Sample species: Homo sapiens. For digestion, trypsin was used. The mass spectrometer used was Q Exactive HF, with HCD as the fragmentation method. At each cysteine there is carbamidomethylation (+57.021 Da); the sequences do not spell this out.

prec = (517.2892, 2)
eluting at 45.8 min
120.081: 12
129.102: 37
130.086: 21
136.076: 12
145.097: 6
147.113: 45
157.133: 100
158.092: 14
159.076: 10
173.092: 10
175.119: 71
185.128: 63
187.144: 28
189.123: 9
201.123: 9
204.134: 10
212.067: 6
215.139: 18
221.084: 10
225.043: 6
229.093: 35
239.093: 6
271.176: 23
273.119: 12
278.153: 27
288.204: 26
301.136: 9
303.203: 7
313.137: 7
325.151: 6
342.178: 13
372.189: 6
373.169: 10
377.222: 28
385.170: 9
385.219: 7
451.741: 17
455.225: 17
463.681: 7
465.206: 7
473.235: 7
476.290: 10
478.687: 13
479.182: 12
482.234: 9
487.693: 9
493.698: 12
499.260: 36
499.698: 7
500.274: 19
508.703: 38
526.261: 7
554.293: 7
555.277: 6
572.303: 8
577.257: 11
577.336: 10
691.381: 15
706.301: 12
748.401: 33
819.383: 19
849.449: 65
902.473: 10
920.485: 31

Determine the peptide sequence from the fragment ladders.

A precursor at m/z 517.2892 with charge 2+ means a neutral mass of 1032.564 Da.

y ladder from the C-terminus, baseline water + proton = 19.018:
y1 147.113: +128.095 = K
y2 278.153: +131.040 = M
y3 377.222: +99.069 = V
y4 476.290: +99.068 = V
y5 577.336: +101.046 = T
y6 691.381: +114.045 = N
y7 748.401: +57.020 = G
y8 849.449: +101.048 = T
y9 920.485: +71.036 = A
Remaining mass between the last y ion and MH+: 113.09 = L/I

LATGNTVVMK is the matched peptide, and its calculated mass is 1032.564 Da. The mass differences alone cannot distinguish L from I.

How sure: firm
Peak annotations: 129.102 -> y1-H2O | 130.086 -> y1-NH3 | 145.097 -> internal-AT-CO | 147.113 -> y1 | 157.133 -> a2 | 159.076 -> internal-TG | 173.092 -> internal-AT | 185.128 -> b2 | 201.123 -> internal-TV | 273.119 -> internal-TGN | 278.153 -> y2 | 372.189 -> internal-GNTV | 377.222 -> y3 | 451.741 -> y9-H2O++ | 476.290 -> y4 | 577.336 -> y5 | 691.381 -> y6 | 748.401 -> y7 | 849.449 -> y8 | 902.473 -> y9-H2O | 920.485 -> y9